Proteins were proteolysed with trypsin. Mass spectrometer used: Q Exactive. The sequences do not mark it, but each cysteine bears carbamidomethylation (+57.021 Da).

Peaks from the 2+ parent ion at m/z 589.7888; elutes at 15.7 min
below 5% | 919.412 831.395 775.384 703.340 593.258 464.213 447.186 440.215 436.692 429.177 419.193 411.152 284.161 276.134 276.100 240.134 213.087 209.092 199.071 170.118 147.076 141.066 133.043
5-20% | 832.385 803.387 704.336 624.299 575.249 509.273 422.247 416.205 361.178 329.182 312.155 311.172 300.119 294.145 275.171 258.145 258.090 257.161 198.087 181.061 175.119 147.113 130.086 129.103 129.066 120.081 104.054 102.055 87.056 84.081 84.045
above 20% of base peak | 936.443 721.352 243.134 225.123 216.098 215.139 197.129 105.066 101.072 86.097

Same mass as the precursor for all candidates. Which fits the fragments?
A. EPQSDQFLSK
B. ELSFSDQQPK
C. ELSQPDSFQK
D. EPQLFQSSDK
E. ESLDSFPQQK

Answer: C (ELSQPDSFQK). For the b and y ions, the match counts are 1 for A, 3 for B, 8 for C, 1 for D and 2 for E.

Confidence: 99%
Labelled peaks: 147.113: y1 | 275.171: y2 | 509.273: y4 | 624.299: y5 | 721.352: y6 | 361.178: y6++ | 936.443: y8 | 243.134: b2 | 129.103: y1-H2O | 130.086: y1-NH3 | 257.161: y2-H2O | 258.145: y2-NH3 | 703.340: y6-H2O | 831.395: y7-H2O | 832.385: y7-NH3 | 416.205: y7-H2O++ | 919.412: y8-NH3 | 225.123: b2-H2O | 312.155: b3-H2O | 440.215: b4-H2O | 102.055: a1 | 215.139: a2 | 198.087: internal-SQ-H2O | 213.087: internal-PD | 216.098: internal-SQ | 276.134: internal-FQ | 300.119: internal-PDS | 311.172: internal-LSQ-H2O | 329.182: internal-LSQ | 447.186: internal-PDSF | 575.249: internal-PDSFQ | 84.045: imm E-H2O | 84.081: imm K-NH3 | 86.097: imm L/I | 101.072: imm Q | 120.081: imm F